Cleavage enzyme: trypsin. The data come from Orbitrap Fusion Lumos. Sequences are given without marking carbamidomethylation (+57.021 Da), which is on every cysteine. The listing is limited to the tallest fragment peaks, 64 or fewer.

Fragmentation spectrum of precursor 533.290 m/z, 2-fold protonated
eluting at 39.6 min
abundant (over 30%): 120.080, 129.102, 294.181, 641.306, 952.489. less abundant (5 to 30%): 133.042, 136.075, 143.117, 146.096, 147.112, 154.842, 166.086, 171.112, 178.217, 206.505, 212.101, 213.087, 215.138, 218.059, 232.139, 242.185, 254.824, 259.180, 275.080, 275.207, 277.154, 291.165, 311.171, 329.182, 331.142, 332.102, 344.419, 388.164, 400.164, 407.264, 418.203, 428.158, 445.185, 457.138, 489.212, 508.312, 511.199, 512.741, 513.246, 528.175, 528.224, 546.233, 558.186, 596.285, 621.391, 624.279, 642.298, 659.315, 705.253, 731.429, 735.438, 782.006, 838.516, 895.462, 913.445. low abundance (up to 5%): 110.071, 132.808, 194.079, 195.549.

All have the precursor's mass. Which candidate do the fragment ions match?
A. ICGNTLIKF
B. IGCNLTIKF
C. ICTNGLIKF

Candidate B.

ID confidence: confident
Fragment matches: 120.080 (imm. F); 133.042 (imm. C(cam)); 143.117 (a2); 166.086 (y1); 171.112 (b2); 215.138 (LT internal); 218.059 (GC internal); 242.185 (IK internal); 275.080 (CN internal); 277.154 (y2-17); 294.181 (y2); 311.171 (NLT-18 internal); 329.182 (NLT internal); 331.142 (b3); 332.102 (GCN internal); 388.164 (CNL internal); 407.264 (y3); 428.158 (b4-17); 445.185 (b4); 489.212 (CNLT internal); 508.312 (y4); 621.391 (y5); 641.306 (b6-18); 659.315 (b6); 735.438 (y6); 895.462 (y7); 952.489 (y8)